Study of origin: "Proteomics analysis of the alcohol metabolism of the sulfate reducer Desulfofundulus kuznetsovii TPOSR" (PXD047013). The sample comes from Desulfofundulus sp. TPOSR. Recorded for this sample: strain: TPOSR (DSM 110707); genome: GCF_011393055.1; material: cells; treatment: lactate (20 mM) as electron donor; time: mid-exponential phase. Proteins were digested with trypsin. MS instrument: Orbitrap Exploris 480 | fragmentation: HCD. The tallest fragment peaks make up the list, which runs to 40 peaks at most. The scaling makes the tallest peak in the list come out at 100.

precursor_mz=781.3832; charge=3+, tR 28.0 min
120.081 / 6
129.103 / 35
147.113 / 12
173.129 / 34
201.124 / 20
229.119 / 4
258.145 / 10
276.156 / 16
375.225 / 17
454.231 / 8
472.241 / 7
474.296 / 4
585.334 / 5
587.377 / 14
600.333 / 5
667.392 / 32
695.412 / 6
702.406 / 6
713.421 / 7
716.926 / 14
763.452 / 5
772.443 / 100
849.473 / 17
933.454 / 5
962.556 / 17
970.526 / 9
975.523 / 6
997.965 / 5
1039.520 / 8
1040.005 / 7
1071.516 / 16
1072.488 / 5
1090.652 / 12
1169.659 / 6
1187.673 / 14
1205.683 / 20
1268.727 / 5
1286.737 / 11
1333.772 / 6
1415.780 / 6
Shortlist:
1. TVFEEM(ox)FATGKDPEQIVQEK, highly likely
Mods: oxidation on M6
Chemical formula: C103H160N24O36S
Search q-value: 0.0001
Neutral mass: 2341.128 Da
Order taken from the database: T1-V2, F3-E4, E5-D12, P13-Q18
Peak annotations: 120.081 [Imm-F] | 129.103 [y1-H2O] | 147.113 [y1] | 173.129 [a2] | 201.124 [b2] | 258.145 [y2-H2O] | 276.156 [y2] | 933.454 [y16^2] | 970.526 [y8] | 1071.516 [y18^2]
Further peaks fit a co-eluting peptide: EVKDKIFDLVVEK (2+), giving 229.119 [b2] | 375.225 [y3] | 472.241 [b4] | 474.296 [y4] | 587.377 [y5] | 600.333 [b5] | 702.406 [y6] | 713.421 [b6] | 849.473 [y7] | 962.556 [y8] | 975.523 [b8] | 1090.652 [y9] | 1187.673 [b10] | 1205.683 [y10] | 1286.737 [b11] | 1333.772 [y11] | 1415.780 [b12]